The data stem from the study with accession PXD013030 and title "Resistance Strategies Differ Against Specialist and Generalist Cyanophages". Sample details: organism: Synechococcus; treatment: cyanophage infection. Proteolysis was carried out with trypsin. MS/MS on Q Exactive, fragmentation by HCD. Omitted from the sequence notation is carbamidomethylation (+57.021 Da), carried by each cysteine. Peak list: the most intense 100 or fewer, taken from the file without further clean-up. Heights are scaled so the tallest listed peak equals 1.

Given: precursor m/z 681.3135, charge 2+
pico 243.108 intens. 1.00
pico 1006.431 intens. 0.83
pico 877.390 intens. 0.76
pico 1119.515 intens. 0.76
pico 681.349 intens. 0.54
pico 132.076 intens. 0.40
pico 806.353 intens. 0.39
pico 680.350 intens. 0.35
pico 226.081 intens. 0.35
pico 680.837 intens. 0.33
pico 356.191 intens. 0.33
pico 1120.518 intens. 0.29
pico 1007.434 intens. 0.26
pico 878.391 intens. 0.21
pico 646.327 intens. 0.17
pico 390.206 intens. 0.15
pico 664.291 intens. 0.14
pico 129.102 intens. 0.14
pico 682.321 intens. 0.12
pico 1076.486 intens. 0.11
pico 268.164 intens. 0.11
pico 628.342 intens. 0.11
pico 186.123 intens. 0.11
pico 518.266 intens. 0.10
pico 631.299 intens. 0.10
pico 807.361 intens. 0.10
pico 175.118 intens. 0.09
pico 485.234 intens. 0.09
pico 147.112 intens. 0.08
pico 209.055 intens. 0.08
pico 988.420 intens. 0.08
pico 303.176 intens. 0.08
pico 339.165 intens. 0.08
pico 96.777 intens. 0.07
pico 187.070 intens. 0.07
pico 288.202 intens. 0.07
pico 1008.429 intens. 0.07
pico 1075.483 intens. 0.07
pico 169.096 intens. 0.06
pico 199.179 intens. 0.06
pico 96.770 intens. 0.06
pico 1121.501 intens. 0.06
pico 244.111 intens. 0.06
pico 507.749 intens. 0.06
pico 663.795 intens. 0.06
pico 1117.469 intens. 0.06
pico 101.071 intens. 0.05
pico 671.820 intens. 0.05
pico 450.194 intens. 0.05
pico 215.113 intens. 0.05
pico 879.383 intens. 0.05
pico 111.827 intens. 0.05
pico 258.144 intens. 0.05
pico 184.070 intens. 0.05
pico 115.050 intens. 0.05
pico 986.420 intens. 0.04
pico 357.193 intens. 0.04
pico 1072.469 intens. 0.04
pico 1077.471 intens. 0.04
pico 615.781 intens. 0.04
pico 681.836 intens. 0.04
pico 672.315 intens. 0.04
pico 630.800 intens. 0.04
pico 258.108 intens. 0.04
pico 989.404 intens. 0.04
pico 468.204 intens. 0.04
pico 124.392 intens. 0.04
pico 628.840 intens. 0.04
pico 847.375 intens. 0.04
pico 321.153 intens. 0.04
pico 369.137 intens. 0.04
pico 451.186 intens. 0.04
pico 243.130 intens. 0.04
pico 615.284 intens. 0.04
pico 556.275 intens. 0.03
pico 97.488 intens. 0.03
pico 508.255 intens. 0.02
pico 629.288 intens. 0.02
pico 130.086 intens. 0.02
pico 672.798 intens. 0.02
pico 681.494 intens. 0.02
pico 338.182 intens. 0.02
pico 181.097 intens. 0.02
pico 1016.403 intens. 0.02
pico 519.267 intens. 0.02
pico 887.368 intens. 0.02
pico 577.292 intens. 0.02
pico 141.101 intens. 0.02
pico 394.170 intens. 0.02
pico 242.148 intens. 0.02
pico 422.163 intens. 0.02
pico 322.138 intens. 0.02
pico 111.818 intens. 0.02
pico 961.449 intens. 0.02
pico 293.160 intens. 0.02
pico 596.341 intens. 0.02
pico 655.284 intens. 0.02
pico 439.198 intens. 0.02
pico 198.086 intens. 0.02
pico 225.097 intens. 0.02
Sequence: NQLEACQQSGAR (prob. 0.99)
Precursor error: -2.1 ppm
Share of listed intensity explained: 58%
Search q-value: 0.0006
Measured neutral mass: 1360.612 Da
Matched peaks: Q immonium 101.071, y1 175.118, a2 215.113, b2-H2O 225.097, b2-NH3 226.081, internal-QL 242.148, b2 243.108, b2 13C 244.111, y3 303.176, b3-H2O 338.182, b3-NH3 339.165, b3 356.191, b3 13C 357.193, y4 390.206, y8^2 439.198, b4-NH3 468.204, b4 485.234, y5 518.266, y5 13C 519.267, b5 556.275, y11-H2O^2 615.284, y11-NH3^2 615.781, y6 646.327, prec-NH3^2 672.798, y7 806.353, y7 13C 807.361, y8 877.390, y8 13C 878.391, y9-H2O 988.420, y9-NH3 989.404, y9 1006.431, y9 13C 1007.434, y9 13C2 1008.429, y10 1119.515, y10 13C 1120.518